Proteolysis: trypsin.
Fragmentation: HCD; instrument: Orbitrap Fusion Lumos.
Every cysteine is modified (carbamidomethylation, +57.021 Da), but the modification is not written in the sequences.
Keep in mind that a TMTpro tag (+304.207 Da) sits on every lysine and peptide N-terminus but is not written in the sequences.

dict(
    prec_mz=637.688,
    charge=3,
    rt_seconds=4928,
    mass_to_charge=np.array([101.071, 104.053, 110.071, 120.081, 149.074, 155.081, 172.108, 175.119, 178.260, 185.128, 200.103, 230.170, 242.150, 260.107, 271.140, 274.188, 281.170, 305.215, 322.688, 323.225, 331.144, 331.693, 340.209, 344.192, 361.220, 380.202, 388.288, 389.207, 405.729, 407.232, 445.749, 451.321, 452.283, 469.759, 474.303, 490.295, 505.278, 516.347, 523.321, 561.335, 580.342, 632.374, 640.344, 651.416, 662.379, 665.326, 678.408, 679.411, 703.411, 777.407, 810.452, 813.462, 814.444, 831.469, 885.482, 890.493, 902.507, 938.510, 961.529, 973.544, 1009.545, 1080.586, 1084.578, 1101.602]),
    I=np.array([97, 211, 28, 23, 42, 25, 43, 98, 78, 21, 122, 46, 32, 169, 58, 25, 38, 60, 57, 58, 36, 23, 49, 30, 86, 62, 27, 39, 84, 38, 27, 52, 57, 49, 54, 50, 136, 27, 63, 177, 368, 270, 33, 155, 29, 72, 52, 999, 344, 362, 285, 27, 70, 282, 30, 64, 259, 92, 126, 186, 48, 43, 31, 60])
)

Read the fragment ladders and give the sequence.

The precursor appears at m/z 637.688 with charge 3+; its neutral mass is 1910.042 Da.

For the y series, read from the C-terminus and start from water plus a proton (19.018):
y1 175.119: +156.101 = R
y2 274.188: +99.069 = V
y3 361.220: +87.032 = S
y4 474.303: +113.083 = L/I
y5 561.335: +87.032 = S
y6 632.374: +71.039 = A
y7 703.411: +71.037 = A
y8 831.469: +128.058 = Q
y9 902.507: +71.038 = A
y10 973.544: +71.037 = A
y11 1101.602: +128.058 = Q
The whole peptide (MH+) lies 809.45 above the last y ion, matching an unresolved gap

We read the b series from the N-terminus, starting from a proton (1.007):
b1 452.283: +451.276 = F with the terminal +304.21
b2 523.321: +71.038 = A
b3 580.342: +57.021 = G
b4 679.411: +99.069 = V
b5 810.452: +131.041 = M
b6 938.510: +128.058 = Q
b7 1009.545: +71.035 = A
b8 1080.586: +71.041 = A

Peptide: FAGVMQAAQAASISVR | calculated mass: 1910.037 Da. The ladders do not distinguish L from I.

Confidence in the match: confident
Assigned peaks: y1 175.119, y2 274.188, y3 361.220, y4 474.303, y5 561.335, y5^2 281.170, y6 632.374, y7 703.411, y8 831.469, y9 902.507, y10 973.544, y11 1101.602, b1 452.283, b2 523.321, b3 580.342, b4 679.411, b5 810.452, b6 938.510, b7 1009.545, b8 1080.586, y3-17 344.192, y3-18^2 172.108, y8-18 813.462, y8-17 814.444, y8-18^2 407.232, y9-17 885.482, y11-17 1084.578, a4 651.416, internal-QA 200.103, internal-MQ 260.107, internal-QAA 271.140, internal-MQA 331.144, Imm-Q 101.071, Imm-M 104.053, Imm-F 120.081, whole tag 305.215